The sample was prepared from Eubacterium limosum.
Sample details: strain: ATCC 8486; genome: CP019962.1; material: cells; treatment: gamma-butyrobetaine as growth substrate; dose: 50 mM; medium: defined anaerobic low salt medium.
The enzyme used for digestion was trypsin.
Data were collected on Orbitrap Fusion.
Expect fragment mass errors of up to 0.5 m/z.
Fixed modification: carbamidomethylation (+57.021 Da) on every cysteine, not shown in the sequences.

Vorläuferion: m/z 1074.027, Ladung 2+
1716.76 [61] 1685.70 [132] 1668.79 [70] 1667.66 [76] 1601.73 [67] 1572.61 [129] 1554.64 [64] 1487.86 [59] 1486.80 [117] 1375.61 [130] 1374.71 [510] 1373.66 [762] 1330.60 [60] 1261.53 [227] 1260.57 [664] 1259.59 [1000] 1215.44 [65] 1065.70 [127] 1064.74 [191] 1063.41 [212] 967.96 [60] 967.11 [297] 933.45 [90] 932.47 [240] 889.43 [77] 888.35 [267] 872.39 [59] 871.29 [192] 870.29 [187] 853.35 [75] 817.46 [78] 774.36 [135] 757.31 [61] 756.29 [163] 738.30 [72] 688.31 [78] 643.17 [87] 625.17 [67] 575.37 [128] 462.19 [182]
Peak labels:
mz,ion
462.19,y4
575.37,y5 +L
688.31,y6 +I
817.46,y7 +E
932.47,y8 +D
1063.41,y9 +M
1259.59,y11 +PV
1373.66,y12 +N
1486.80,y13 +I
1601.73,y14 +D
1716.76,y15 +D
967.11,y17^2 +TD
774.36,b7
888.35,b8 +N
1215.44,b11 +PVM
1330.60,b12 +D
1572.61,b14 +EI
1685.70,b15 +L
643.17,b6-H2O
756.29,b7-H2O
870.29,b8-H2O
871.29,b8-NH3
1554.64,b14-H2O
1667.66,b15-H2O
1064.74,prec-H2O^2
872.39,b8-NH3+i
889.43,b8+i
933.45,y8+i
1260.57,y11+i
1374.71,y12+i
1487.86,y13+i
Possible sequences:
- TLTDDDINPVMDEILSDLK (confidence 99%)
Molecular formula: C91H151N21O36S
Share of listed intensity explained: 88%
Cleavages seen: 12 of 18
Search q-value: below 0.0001
Protein's organism: Eubacterium limosum
Precursor neutral mass: 2146.039 Da
Stretches of unproven order: T1-L2, T3-D4, P9-V10, S16-K19